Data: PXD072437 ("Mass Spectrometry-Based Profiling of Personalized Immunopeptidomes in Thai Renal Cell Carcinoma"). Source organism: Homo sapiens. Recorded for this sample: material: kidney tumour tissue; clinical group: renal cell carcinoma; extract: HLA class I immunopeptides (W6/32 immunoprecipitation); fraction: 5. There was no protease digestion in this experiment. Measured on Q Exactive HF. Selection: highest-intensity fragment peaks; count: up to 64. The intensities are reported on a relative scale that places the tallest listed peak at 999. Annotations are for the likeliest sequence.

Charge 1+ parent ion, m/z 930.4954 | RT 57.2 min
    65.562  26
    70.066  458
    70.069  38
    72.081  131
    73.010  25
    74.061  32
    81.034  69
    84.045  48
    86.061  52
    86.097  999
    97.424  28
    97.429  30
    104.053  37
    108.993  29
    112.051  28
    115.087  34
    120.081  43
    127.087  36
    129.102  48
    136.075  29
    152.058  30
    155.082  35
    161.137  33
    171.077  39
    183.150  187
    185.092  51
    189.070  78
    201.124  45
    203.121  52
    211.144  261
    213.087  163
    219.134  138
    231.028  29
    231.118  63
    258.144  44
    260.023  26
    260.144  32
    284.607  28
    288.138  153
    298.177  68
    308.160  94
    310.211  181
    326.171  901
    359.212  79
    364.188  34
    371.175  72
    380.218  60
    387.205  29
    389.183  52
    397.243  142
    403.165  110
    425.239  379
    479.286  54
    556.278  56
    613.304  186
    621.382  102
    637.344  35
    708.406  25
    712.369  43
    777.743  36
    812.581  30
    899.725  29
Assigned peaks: immonium L/I at 86.10, b3 at 326.17, immonium P at 70.07, b4 at 425.24, PI internal at 211.14, PI-CO internal at 183.15, b6 at 613.30, PIV internal at 310.21, b2 at 213.09, VMG internal at 288.14, a4 at 397.24, y2 at 219.13, immonium V at 72.08, MG internal at 189.07, a3 at 298.18, VM internal at 231.12, b5 at 556.28, VM-CO internal at 203.12, MGVT internal at 389.18, a2 at 185.09, y2-H2O at 201.12, GVT internal at 258.14, b7 at 712.37, immonium M at 104.05, immonium T at 74.06, VMGV internal at 387.21
What it could be:
  DPIVMGVTV (99%)
PTMs: none
Precursor mass error: -1.2 ppm
Explained intensity: 76%
Cleavages seen: 6 of 8
Protein match: Eukaryotic translation initiation factor 5B (EIF5B, O60841)